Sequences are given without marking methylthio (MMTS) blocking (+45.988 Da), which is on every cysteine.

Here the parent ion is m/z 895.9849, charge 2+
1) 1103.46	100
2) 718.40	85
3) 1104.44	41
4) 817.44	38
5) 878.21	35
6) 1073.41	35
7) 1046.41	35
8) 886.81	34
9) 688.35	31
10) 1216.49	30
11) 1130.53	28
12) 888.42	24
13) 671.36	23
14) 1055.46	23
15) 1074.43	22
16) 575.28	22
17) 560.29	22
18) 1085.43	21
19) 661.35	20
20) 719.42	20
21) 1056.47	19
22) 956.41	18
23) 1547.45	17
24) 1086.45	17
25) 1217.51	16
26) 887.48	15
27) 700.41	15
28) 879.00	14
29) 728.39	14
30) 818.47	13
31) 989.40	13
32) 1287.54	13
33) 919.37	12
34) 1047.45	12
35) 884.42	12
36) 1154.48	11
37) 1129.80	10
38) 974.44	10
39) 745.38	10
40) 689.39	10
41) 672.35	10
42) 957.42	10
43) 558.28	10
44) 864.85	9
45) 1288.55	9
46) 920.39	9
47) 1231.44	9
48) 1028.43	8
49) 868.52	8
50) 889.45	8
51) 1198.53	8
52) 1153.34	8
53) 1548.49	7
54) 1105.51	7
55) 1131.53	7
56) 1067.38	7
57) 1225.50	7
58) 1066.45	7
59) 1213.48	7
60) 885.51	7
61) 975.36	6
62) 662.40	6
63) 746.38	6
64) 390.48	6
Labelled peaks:
560.29: y5
661.35: y6
718.40: y7
817.44: y8
888.42: y9
989.40: y10
1046.41: y11
1103.46: y12
1216.49: y13
1287.54: y14
575.28: b5
688.35: b6
745.38: b7
974.44: b10
1073.41: b11
1130.53: b12
700.41: y7-H2O
1198.53: y13-H2O
558.28: b5-NH3
671.36: b6-NH3
728.39: b7-NH3
956.41: b10-H2O
1055.46: b11-H2O
1213.48: b13-H2O
886.81: parent-H2O^2
662.40: y6 isotope
672.35: b6-NH3 isotope
689.39: b6 isotope
719.42: y7 isotope
746.38: b7 isotope
818.47: y8 isotope
889.45: y9 isotope
975.36: b10 isotope
1047.45: y11 isotope
1074.43: b11 isotope
1104.44: y12 isotope
1131.53: b12 isotope
1217.51: y13 isotope
Candidate: LYNLAIGGTAVGTGLNTR
Estimated confidence: 90%
Mods: none
Precursor error: -7.5 ppm
Explained intensity: 74%
Bonds covered: 10 of 17
Source protein: fumarate hydratase (BEMITA_LOCUS5487, A0A7S5HFZ5)
Residues: 261-278
Taxon: Bemisia tabaci
Precursor neutral mass: 1789.955 Da
Stretches of unproven order: L1-L4, G14-R18

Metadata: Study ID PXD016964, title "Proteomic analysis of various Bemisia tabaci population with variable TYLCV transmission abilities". Organism(s): Bemisia tabaci. Experimental condition: material: whole adult insects; medium: cotton seedlings. Protease used: trypsin. Mass spectrometer: LTQ Orbitrap Velos. Expect fragment mass errors of up to 0.5 m/z.